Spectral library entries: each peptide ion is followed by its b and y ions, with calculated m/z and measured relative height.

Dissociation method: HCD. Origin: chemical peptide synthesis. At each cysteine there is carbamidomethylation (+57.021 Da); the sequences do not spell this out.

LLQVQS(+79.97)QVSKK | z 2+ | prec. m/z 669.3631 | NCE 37
147.1128 87 y1
227.1754 60 b2
275.2078 49 y2
355.2340 100 b3
362.2398 68 y3
461.3082 26 y4
492.2497 14 y8^2
589.3668 28 y5

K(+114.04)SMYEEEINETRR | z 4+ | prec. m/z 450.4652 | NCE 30
175.1190 35 y1
330.1772 16 b2
338.1803 21 y5^2
394.7223 31 y6^2
459.2436 50 y7^2
461.2177 37 b3
523.7649 100 y8^2
588.2862 80 y9^2
624.2810 17 b4
669.8179 66 y10^2
675.3533 6 y5
778.8541 6 y12^2

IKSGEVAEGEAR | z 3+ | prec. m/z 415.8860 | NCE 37
175.1190 38 y1
242.1863 7 b2
246.1561 47 y2
258.1448 2 b5^2
375.1987 10 y3
432.2201 100 y4
515.2824 12 b5
561.2627 64 y5
614.3508 7 b6
632.2998 34 y6
685.3879 3 b7
731.3682 3 y7
917.4323 1 y9
1004.4644 1 y10

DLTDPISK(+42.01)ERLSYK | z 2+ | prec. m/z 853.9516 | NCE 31
147.1128 19 y1
229.1183 31 b2
310.1761 7 y2
330.1660 7 b3
397.2082 2 y3
445.1929 5 b4
526.7904 3 y8^2
542.2457 5 b5
583.3324 1 y9^2
631.8588 100 y10^2
655.3297 1 b6
666.3933 6 y5
689.3723 10 y11^2
739.8961 16 y12^2
795.4359 7 y6
796.4381 9 y13^2
965.5414 9 y7
1041.5099 1 b9
1052.5735 38 y8
1165.6576 10 y9
1197.6110 2 b10
1262.7103 59 y10
1377.7373 11 y11
1397.7271 1 b12
1478.7849 7 y12
1560.7904 1 b13

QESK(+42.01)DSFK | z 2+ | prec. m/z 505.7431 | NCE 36
147.1128 83 y1
258.1085 6 b2
294.1812 42 y2
333.6765 9 y5^2
345.1405 3 b3
377.1925 13 y6^2
381.2133 76 y3
496.2402 100 y4
666.3457 39 y5
753.3777 86 y6
882.4203 10 y7

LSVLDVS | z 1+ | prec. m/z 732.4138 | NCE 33
201.1234 55 b2
205.1183 29 y2
300.1918 100 b3
413.2758 18 b4
433.2293 8 y4
528.3028 58 b5
619.3297 11 y6